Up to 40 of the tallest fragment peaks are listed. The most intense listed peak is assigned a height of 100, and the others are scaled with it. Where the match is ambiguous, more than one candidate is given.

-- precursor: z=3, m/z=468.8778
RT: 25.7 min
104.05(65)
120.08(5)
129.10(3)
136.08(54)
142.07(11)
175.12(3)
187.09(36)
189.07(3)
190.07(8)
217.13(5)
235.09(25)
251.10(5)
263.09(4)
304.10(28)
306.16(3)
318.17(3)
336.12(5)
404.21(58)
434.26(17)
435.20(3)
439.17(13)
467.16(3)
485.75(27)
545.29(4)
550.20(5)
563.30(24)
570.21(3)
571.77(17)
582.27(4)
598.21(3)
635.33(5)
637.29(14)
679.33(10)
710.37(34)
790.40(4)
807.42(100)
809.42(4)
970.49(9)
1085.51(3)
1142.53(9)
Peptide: MMGDYPFEMRK, almost certain, 99%
Precursor error: +5.7 ppm; Bond coverage: 8 of 10; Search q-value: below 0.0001; Protein: Glycolate oxidase iron-sulfur subunit (DVU_3028, Q726S8)
Interpreted peaks:
104.05,immonium M
120.08,immonium F
129.10,y1-H2O
136.08,immonium Y
189.07,MG internal
235.09,a2
263.09,b2
304.10,MGD internal
336.12,GDY internal
404.21,y6²⁺
434.26,y3
467.16,MGDY internal
485.75,y7²⁺
545.29,y4-H2O
563.30,y4
571.77,y9²⁺
598.21,b5
637.29,y10²⁺
710.37,y5
807.42,y6
970.49,y7
1085.51,y8
1142.53,y9

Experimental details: Species listed for the study: Nitratidesulfovibrio vulgaris str. Hildenborough and Methanococcus maripaludis S2. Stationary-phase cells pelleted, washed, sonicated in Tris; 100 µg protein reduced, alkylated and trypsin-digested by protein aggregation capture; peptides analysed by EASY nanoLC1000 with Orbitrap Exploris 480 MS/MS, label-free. Experimental condition: material: whole cells; medium: CCMA medium, anaerobic, 37 °C; time: stationary phase. Enzyme used for proteolysis: trypsin. Setup: Orbitrap Exploris 480, HCD.